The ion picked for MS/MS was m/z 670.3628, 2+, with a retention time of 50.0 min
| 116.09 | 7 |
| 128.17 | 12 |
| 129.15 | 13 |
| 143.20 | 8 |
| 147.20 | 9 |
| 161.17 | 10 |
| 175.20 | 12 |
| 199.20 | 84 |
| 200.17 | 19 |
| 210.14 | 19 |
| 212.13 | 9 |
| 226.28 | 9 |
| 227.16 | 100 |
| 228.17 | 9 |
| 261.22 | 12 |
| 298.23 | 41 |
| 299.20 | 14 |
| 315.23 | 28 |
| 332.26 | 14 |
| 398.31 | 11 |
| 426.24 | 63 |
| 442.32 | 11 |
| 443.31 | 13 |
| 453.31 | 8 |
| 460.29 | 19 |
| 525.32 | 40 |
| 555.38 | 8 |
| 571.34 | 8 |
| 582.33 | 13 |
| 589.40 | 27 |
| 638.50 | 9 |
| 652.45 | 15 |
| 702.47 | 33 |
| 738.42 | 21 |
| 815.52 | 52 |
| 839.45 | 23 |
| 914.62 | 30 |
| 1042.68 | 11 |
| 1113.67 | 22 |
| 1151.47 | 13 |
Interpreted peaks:
- 227.16: b2
- 199.20: a2
- 426.24: b4
- 815.52: y7
- 298.23: b3
- 525.32: b5
- 702.47: y6
- 914.62: y8
- 315.23: y3-NH3
- 589.40: y5
- 1113.67: y10
- 210.14: b2-NH3
- 460.29: y4
- 332.26: y3
- 129.15: y1-H2O
- 443.31: y4-NH3
- 261.22: y2
- 1042.68: y9
- 398.31: a4
- 442.32: y4-H2O
- 638.50: b6
- 147.20: y1
- 571.34: y5-H2O
Best candidate: [+26.0157]-AEAQVIIEQANK, good, 90%
Modifications: an acetaldehyde adduct on the N-terminus
Calculated monoisotopic mass: 1338.7143 Da
Mass error: -2.4 ppm
Bond coverage: 10 of 11
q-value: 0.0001
Measured neutral mass: 1338.711 Da
Order taken from the database: A1-E2

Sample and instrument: Experimental condition: organism: Salmonella enterica serovar Typhimurium; material: cells; medium: M9CA medium with glucose. Protease used: trypsin. Instrument: Orbitrap Fusion Lumos. Fragment m/z values are accurate only to about 0.5.